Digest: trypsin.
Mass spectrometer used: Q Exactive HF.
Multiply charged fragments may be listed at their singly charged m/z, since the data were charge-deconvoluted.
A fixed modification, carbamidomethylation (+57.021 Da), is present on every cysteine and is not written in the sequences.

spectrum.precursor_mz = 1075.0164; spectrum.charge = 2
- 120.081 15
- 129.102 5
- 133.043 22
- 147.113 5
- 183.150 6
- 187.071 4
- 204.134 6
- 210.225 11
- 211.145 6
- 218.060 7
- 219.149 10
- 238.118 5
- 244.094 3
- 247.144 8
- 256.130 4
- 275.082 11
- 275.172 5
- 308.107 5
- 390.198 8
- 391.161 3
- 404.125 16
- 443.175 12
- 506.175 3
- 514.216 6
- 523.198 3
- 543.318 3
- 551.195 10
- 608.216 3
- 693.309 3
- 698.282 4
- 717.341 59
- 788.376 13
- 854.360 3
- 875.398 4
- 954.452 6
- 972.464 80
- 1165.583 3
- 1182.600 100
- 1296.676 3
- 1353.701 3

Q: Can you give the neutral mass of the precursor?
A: 2148.018 Da; that is (m/z − 1.00728) times 2.

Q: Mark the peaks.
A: 147.11 y1+ | 204.13 y2+ | 275.17 y3+ | 390.20 y4+ | 717.34 y7+ | 788.38 y8+ | 972.46 y10+ | 1182.60 y12+ | 247.14 b2+ | 129.10 y1-H2O+ | 954.45 y10-H2O+ | 1165.58 y12-NH3+ | 219.15 a2+ | 183.15 internal-IP-CO | 187.07 internal-GE | 211.15 internal-IP | 218.06 internal-CG | 238.12 internal-PSA-H2O | 244.09 internal-GGE | 256.13 internal-PSA | 275.08 internal-CGG | 308.11 internal-FC | 391.16 internal-GGEF | 404.13 internal-CGGE | 443.18 internal-PTED | 514.22 internal-PTEDA | 120.08 immonium F | 133.04 immonium C(cam)

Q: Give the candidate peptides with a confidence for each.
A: VFCGGEFGIPLPSAPTEDAGK, probability 0.99

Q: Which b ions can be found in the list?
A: b2.